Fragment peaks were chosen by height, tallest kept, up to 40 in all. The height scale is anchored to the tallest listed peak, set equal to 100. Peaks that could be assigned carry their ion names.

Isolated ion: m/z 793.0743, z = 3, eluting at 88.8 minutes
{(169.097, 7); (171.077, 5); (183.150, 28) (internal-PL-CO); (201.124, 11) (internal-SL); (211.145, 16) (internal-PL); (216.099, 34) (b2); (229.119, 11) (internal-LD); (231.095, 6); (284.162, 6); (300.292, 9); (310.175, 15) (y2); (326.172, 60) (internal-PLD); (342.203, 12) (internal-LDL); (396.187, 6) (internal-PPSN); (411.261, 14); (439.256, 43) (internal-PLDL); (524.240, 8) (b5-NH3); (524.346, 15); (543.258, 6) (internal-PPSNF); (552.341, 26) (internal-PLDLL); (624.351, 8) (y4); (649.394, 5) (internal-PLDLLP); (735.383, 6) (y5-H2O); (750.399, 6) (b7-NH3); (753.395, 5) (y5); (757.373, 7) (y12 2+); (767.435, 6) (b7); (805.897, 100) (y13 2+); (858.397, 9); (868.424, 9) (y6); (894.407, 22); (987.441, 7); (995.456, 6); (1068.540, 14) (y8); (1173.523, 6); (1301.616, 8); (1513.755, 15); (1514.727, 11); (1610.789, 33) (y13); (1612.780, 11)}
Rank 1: TNPLDLLPPSNFSLDEWKYK
Assignment confidence: very likely, 90%
Not ruled out: none close
Modified residues: none; Elemental formula: C111H165N25O33; Mass error: +0.4 ppm; Cleavages seen: 8 of 19; Protein: Elongation factor 1-gamma, putative (PF3D7_1338300, A0A5K1K967); Residues: 252-271; Measured neutral mass: 2376.201 Da; Order taken from the database: T1-N2, P3-L7, P9-F12, S13-L14, W17-K18, Y19-K20

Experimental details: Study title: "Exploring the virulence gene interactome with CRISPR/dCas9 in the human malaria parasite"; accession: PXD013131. Derived from Plasmodium falciparum 3D7. The sample: strain: 3D7. Digestion protease: trypsin. Tandem mass spectra were obtained on Q Exactive HF-X by means of HCD fragmentation.